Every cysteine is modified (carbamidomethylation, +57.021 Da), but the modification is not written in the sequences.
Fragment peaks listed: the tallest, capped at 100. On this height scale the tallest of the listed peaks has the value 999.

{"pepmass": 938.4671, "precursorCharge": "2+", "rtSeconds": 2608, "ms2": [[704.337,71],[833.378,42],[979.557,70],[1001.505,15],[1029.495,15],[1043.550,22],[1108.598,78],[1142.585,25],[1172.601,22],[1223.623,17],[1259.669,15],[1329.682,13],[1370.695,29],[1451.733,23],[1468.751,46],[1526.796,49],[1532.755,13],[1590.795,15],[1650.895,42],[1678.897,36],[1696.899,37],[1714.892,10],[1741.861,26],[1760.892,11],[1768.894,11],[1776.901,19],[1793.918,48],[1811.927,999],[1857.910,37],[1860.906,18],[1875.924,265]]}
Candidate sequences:
  GIDRFDEPVLSM[Oxidation]RPLD, probable
Monoisotopic mass: 1874.9196 Da | Error: -0.0 ppm | Matched intensity: 39% | Bond coverage: 6 of 15 | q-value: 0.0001 | Protein: Photosystem II CP43 reaction center protein (psbC, P10898) | Residues: 446-461 | Organism: Chlamydomonas reinhardtii | Precursor neutral mass: 1874.920 Da
Assigned peaks:
- 1875.924: prec
- 1108.598: y10-64
- 704.337: b6
- 979.557: y9-64
- 1526.796: y13-64
- 1468.751: b13-64
- 833.378: b7
- 1678.897: b15-64
- 1370.695: y12-64
- 1142.585: b10
- 1172.601: y10
- 1043.550: y9
- 1223.623: y11-64
- 1590.795: y13
- 1029.495: b9
- 1001.505: a9
- 1532.755: b13

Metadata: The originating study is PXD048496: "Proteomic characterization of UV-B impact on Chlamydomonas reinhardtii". The biological source of the sample is Chlamydomonas reinhardtii. Sample details: material: cells, membrane-enriched pellet; treatment: control (UV-B blocked); time: 16 h; medium: High Salt Medium. Cleavage enzyme: trypsin. Acquisition instrument: Q Exactive HF.